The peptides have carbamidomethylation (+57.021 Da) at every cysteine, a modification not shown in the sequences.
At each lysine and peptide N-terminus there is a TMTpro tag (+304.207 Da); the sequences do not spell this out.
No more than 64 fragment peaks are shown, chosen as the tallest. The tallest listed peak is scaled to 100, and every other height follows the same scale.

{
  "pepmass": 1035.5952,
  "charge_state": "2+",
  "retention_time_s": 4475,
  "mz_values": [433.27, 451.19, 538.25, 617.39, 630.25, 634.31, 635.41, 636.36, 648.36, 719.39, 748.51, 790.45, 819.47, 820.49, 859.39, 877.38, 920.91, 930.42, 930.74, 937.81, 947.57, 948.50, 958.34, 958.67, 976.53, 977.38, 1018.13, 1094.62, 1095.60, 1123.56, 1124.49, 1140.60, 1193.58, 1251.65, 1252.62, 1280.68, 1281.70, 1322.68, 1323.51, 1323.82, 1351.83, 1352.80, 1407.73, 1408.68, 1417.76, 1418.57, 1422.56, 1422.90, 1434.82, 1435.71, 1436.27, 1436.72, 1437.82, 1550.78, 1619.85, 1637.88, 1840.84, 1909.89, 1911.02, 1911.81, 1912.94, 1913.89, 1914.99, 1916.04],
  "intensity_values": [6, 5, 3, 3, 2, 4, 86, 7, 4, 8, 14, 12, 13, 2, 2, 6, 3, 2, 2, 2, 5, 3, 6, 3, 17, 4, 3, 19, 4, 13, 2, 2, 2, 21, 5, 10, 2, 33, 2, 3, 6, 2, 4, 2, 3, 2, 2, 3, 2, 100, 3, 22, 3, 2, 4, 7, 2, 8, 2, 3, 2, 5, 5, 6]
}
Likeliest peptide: QSQAASVFQALPSK (99%)
Cleavages seen: 13 of 13; Species: Streptomyces formicae; Residues the ladder does not order: none
Assigned peaks: y1 +K at 451.19; y2 +S at 538.25; y3 +P at 635.41; y4 +L at 748.51; y5 +A at 819.47; y6 +Q at 947.57; y7 +F at 1094.62; y8 +V at 1193.58; y9 +S at 1280.68; y10 +A at 1351.83; y11 +A at 1422.90; y12 +Q at 1550.78; y13 +S at 1637.88; b3 +QSQ at 648.36; b4 +A at 719.39; b5 +A at 790.45; b6 +S at 877.38; b7 +V at 976.53; b8 +F at 1123.56; b9 +Q at 1251.65; b10 +A at 1322.68; b11 +L at 1435.71; y3-H2O at 617.39; b3-H2O at 630.25; b6-H2O at 859.39; b11-H2O at 1417.76; a11 at 1407.73; y3 iso1 at 636.36; y5 iso1 at 820.49; b7 iso1 at 977.38; b8 iso1 at 1124.49; b9 iso1 at 1252.62; y9 iso1 at 1281.70; b10 iso1 at 1323.51; y10 iso1 at 1352.80; b11-H2O iso1 at 1418.57

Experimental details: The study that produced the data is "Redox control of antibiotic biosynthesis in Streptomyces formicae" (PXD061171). Sample species: Streptomyces formicae. Sample details: material: whole-cell biomass; medium: SFM agar; time: 5 days growth. Enzyme used for proteolysis: trypsin. Acquired on Orbitrap Eclipse with CID. Fragment masses are of low resolution, good to about 0.5 m/z.